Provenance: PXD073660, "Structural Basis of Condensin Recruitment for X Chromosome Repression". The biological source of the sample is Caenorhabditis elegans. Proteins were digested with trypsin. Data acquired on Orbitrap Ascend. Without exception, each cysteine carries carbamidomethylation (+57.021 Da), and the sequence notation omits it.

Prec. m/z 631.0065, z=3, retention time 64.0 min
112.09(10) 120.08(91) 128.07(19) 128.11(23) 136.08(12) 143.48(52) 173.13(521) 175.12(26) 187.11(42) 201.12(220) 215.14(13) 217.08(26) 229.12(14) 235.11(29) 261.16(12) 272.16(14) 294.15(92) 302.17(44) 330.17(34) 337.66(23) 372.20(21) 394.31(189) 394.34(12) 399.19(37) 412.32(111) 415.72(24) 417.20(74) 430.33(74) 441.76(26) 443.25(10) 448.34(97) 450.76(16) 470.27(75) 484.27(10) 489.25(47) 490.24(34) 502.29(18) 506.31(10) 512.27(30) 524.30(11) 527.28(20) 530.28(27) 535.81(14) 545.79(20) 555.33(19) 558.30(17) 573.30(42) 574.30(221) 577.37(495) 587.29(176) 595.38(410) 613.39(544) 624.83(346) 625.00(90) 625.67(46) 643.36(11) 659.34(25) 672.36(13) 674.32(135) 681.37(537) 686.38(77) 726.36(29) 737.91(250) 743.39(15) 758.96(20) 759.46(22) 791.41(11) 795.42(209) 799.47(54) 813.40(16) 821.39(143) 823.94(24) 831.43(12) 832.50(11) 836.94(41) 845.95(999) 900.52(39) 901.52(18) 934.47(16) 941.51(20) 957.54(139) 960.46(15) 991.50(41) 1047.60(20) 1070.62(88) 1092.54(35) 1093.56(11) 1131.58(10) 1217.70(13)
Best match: unknown
Precursor neutral mass: 1889.998 Da